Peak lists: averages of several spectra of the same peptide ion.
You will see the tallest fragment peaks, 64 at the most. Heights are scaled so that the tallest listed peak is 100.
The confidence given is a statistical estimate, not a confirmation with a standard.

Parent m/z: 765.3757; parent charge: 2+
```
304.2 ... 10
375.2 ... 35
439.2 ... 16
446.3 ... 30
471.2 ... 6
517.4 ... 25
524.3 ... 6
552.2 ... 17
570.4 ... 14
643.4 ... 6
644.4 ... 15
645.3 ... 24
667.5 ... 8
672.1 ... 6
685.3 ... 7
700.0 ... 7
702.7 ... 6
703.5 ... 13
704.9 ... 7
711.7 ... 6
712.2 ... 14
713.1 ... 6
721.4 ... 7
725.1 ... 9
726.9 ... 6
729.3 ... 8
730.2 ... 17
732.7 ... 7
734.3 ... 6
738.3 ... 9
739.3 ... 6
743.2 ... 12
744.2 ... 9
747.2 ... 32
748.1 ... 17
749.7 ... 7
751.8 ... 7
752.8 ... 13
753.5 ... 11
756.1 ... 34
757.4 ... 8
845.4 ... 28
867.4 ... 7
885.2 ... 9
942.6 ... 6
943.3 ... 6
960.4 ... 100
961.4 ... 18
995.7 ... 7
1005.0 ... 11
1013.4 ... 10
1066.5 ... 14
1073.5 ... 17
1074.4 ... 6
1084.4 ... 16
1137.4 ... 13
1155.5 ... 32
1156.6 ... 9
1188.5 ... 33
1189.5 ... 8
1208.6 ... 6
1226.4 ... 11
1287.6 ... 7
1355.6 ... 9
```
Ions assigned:
304.2,y_2
375.2,y_3
439.2,b_4-H2O
446.3,y_4
517.4,y_5
552.2,b_5-H2O
570.4,b_5
644.4,y_12^2
645.3,y_6
685.3,b_6
738.3,b_7-H2O
756.1,parent-H2O^2
845.4,y_8
867.4,b_8-H2O
943.3,y_9-NH3
960.4,y_9
961.4,y_9 isotope
1013.4,b_9
1066.5,b_10-H2O
1073.5,y_10
1074.4,y_10 isotope
1084.4,b_10
1155.5,b_11
1156.6,b_11 isotope
1188.5,y_11
1189.5,y_11 isotope
1208.6,b_12-H2O
1287.6,y_12
1355.6,b_13
First choice: ELVDIDAEQAAAER
Est. probability: 99%
Mods: none
Matched intensity: 63%
Bond coverage: 11 of 13
Protein match: Protein IMPACT homolog (yih1, O13997)
Location: 92-105
Species: Schizosaccharomyces pombe
Residues whose order the peaks leave open: E1-L2, A7-E8

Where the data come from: Source species: Schizosaccharomyces pombe. Fragmented by CID. Fragment tolerance: 0.5 m/z.